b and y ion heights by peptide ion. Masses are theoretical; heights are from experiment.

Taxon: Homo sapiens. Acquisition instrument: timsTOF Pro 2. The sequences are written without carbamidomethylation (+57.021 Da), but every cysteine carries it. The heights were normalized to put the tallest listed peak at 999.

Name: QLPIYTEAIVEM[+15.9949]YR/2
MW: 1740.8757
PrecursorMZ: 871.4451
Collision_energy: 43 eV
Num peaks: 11
452.287 770 b4
614.260 819 y4
615.350 999 b5
713.329 941 y5
826.413 205 y6
897.450 295 y7
1127.540 459 y9
1290.604 508 y10
1403.688 672 y11
1404.708 352 b12
1500.740 74 y12

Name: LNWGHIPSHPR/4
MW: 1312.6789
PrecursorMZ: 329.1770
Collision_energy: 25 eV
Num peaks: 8
272.172 821 y2
409.231 213 y3
450.744 292 y8^2+
496.263 485 y4
593.315 999 y5
706.399 317 y6
843.458 94 y7
900.480 104 y8

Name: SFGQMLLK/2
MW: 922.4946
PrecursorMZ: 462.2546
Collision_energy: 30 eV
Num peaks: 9
292.129 311 b3
373.281 79 y3
420.188 340 b4
504.321 282 y4
551.228 473 b5
632.380 195 y5
664.312 369 b6
689.401 999 y6
836.470 249 y7

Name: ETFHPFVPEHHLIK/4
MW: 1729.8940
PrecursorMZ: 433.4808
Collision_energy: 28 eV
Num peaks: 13
260.197 538 y2
437.251 779 y7^2+
478.237 230 b8^2+
510.340 604 y4
608.846 170 y10^2+
647.399 999 y5
736.359 472 b12^2+
776.441 357 y6
858.414 121 b7
873.494 571 y7
955.467 329 b8
972.562 516 y8
1119.631 307 y9

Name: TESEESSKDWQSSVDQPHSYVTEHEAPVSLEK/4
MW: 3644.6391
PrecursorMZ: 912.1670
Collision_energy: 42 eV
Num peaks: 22
318.130 999 b3
447.172 709 b4
476.271 371 y4
505.269 756 y9^2+
576.215 648 b5
663.247 540 b6
672.393 601 y6
743.430 736 y7
848.353 763 b15^2+
863.426 439 y15^2+
872.472 432 y8
878.374 479 b8
911.952 500 y16^2+
912.382 635 b16^2+
993.401 412 b9
1033.495 729 y18^2+
1126.545 493 y20^2+
1138.574 317 y10
1170.061 452 y21^2+
1307.539 310 b11
1319.065 533 b23^2+
1338.690 358 y12

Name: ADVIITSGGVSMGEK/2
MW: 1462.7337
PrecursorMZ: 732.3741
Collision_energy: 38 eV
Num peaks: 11
276.155 483 y2
286.140 686 b3
399.224 999 b4
512.308 339 b5
551.249 703 y5
613.356 372 b6
707.339 457 y7
764.361 660 y8
851.393 415 y9
952.440 330 y10
1065.525 999 y11

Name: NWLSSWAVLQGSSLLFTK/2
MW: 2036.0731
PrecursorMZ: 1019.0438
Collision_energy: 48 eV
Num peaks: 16
301.130 733 b2
414.214 625 b3
508.313 676 y4
621.397 575 y5
708.429 244 y6
795.461 424 y7
845.394 474 b7
852.483 625 y8
944.462 999 b8
980.541 668 y9
1057.547 165 b9
1093.625 374 y10
1185.605 467 b10
1263.731 510 y12
1449.810 402 y13
1536.842 439 y14

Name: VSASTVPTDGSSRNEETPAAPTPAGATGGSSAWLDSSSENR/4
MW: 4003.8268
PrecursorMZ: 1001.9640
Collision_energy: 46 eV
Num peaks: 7
679.301 226 y6
859.895 107 b17^2+
907.412 975 y8
908.421 571 b18^2+
1024.469 999 y21^2+
1093.491 262 y9
1164.528 285 y10

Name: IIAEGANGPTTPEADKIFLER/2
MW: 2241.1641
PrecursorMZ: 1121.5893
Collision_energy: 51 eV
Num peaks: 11
484.277 825 b5
555.314 773 b6
564.314 660 y4
669.357 556 b7
726.378 504 b8
805.493 782 y6
1120.600 434 y9
1122.579 999 b12
1217.652 791 y10
1437.686 400 b15
1516.801 78 y13

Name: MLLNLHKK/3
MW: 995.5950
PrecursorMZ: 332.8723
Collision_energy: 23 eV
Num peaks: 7
320.200 660 y5^2+
376.742 530 y6^2+
412.267 623 y3
433.285 512 y7^2+
525.351 450 y4
639.394 999 y5
752.478 290 y6

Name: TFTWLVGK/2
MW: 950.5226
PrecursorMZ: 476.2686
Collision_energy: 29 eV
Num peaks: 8
204.134 153 y2
249.123 146 b2
303.203 261 y3
416.287 254 y4
602.366 256 y5
649.334 16 b5
703.414 999 y6
850.482 163 y7

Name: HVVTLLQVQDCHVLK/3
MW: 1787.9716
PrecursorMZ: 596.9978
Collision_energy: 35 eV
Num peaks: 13
168.605 66 b3^2+
260.197 610 y2
359.265 478 y3
437.251 419 b4
496.324 742 y4
550.335 301 b5
656.355 602 y5
663.419 375 b6
771.382 558 y6
791.477 382 b7
899.440 999 y7
998.509 287 y8
1293.662 433 b11

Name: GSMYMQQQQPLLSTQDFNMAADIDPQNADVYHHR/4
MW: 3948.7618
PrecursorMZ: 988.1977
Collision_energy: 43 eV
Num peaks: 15
570.205 356 b5
618.797 576 y10^2+
698.264 181 b6
711.369 604 y5
825.885 497 y14^2+
826.322 508 b7
861.403 999 y15^2+
954.381 367 b8
983.945 508 y17^2+
1057.479 553 y18^2+
1082.439 361 b9
1114.993 310 y19^2+
1273.062 327 y22^2+
1329.604 739 y23^2+
1405.660 327 b12